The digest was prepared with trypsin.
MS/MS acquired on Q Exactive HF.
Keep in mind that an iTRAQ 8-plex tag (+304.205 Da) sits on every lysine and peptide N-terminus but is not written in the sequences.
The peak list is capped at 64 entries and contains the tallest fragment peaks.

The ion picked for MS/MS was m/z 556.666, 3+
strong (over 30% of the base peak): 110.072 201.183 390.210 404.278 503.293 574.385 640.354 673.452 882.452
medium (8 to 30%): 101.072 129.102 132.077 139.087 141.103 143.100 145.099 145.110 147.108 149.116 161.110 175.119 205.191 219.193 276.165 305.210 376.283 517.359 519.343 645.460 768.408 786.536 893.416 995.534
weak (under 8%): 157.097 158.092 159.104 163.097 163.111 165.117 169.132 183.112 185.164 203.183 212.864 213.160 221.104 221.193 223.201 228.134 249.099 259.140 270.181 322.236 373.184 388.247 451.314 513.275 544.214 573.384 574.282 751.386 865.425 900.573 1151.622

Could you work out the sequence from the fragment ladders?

At charge 3+, a precursor m/z of 556.666 gives a neutral mass of 1666.976 Da.

y ladder, read from the C-terminal end, beginning with water plus a proton (19.018):
y1 175.119: +156.101 = R
y2 276.165: +101.046 = T
y3 390.210: +114.045 = N
y4 503.293: +113.083 = L/I
y5 640.354: +137.061 = H
y6 768.408: +128.054 = Q
y7 882.452: +114.044 = N
y8 995.534: +113.082 = L/I
y 1151.622: +156.088 = possibly R, or G + V (order not shown)
Last y -> MH+ (whole peptide): 516.36 = possibly L/I + V, after taking off the terminal +304.21 (order not shown)

b-ion ladder, read starting at the N-terminus, from a single proton (1.007):
b1 404.278: +403.271 = V with the terminal +304.21
b2 517.359: +113.081 = L/I
b3 574.385: +57.026 = G
b4 673.452: +99.067 = V
b5 786.536: +113.084 = L/I
b6 900.573: +114.037 = N

The spectrum is assigned to VLGVLNQHLNTR, calculated mass 1666.979 Da. Note that the steps do not separate L from I.

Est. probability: 99%
What each peak is:
- b3, 574.385
- immonium H, 110.072
- b1, 404.278
- y4, 503.293
- y5, 640.354
- b4, 673.452
- y7, 882.452
- y3, 390.210
- y1, 175.119
- cleaved tag, 305.210
- y6, 768.408
- b2, 517.359
- immonium Q, 101.072
- a4, 645.460
- y8, 995.534
- b5, 786.536
- a1, 376.283
- int. GV-CO, 129.102
- y2, 276.165
- int. LN, 228.134
- int. GV, 157.097
- y6-NH3, 751.386
- y3-NH3, 373.184
- int. VL, 213.160
- int. LGV, 270.181
- y7-NH3, 865.425
- int. VL-CO, 185.164
- b6, 900.573
- y10, 1151.622
- y2-NH3, 259.140
- y1-NH3, 158.092